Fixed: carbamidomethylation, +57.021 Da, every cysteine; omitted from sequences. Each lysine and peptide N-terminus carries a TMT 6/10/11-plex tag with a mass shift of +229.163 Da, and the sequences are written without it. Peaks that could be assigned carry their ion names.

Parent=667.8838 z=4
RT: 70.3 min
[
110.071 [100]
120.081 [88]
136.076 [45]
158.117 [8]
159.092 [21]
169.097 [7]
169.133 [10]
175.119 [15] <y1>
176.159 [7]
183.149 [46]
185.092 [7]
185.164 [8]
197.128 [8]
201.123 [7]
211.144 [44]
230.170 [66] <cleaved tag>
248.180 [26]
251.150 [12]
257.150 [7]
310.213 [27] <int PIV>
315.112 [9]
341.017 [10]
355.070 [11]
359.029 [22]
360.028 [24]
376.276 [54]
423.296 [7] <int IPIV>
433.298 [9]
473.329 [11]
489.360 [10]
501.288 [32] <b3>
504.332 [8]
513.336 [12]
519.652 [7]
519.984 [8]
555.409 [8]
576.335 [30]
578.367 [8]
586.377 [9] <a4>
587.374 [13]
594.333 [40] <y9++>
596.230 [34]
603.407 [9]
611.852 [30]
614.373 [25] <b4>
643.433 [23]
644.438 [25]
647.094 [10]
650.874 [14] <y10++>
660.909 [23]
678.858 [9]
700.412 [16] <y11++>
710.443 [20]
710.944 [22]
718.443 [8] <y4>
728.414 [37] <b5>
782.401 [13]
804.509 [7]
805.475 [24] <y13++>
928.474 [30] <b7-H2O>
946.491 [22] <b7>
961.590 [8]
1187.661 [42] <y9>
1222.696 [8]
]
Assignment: DGVINMSIPIVLPVSADDKAR
Chance of being right: 99%
PTMs: only the fixed ones | Elemental formula: C112[13C]8H204N28[15N]2O35S | Precursor mass error: +1.0 ppm | Intensity explained: 30%

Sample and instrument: The sample was sourced from Mus musculus. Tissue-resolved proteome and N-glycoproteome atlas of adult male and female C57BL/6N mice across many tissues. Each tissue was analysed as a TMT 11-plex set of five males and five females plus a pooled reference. Recorded for this sample: strain: C57BL/6N; sex: male and female mixed in TMT set. Proteins were proteolysed with trypsin. Instrument: Orbitrap Exploris 240, HCD.